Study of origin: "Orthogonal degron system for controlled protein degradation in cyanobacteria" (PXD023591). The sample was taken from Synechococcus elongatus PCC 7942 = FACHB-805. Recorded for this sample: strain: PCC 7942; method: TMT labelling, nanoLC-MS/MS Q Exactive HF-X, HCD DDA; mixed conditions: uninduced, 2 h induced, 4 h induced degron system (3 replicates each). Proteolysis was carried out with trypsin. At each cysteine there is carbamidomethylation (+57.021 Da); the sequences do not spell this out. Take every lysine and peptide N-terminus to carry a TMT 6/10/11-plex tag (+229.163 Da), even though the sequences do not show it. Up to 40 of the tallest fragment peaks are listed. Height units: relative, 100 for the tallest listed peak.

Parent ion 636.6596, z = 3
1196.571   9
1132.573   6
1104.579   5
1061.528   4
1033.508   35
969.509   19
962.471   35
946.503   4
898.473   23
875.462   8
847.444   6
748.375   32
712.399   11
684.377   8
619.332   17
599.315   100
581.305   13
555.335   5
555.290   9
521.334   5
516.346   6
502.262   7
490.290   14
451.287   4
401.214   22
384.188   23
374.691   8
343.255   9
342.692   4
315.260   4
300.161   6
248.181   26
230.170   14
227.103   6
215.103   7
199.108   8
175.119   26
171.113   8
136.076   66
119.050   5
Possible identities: {"LM(ox)EEVDAYIPTPER": "near certain"}
PTMs: oxidation on M2
Molecular formula: C81[13C]4H135N18[15N]O28S
Cleavages seen: 12 of 13
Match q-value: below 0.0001
From protein: Elongation factor Tu (tuf, P33171)
Organism: Synechococcus elongatus
Neutral mass: 1906.957 Da
Order taken from the database: P12-E13
Identified fragments: 175.119: y1 +R | 401.214: y3 +PE | 502.262: y4 +T | 599.315: y5 +P | 300.161: y5²⁺ | 712.399: y6 +I | 875.462: y7 +Y | 946.503: y8 +A | 1061.528: y9 +D | 343.255: b1 +L | 490.290: b2 +M(ox) | 619.332: b3 +E | 748.375: b4 +E | 847.444: b5 +V | 962.471: b6 +D | 1033.508: b7 +A | 1196.571: b8 +Y | 384.188: y3-NH3 | 581.305: y5-H2O | 555.335: b3-CH4SO | 684.377: b4-CH4SO | 898.473: b6-CH4SO | 969.509: b7-CH4SO | 1132.573: b8-CH4SO | 315.260: a1 | 171.113: internal PT-CO | 199.108: internal PT | 215.103: internal VD | 227.103: internal PE | 136.076: imm. Y | 230.170: intact tag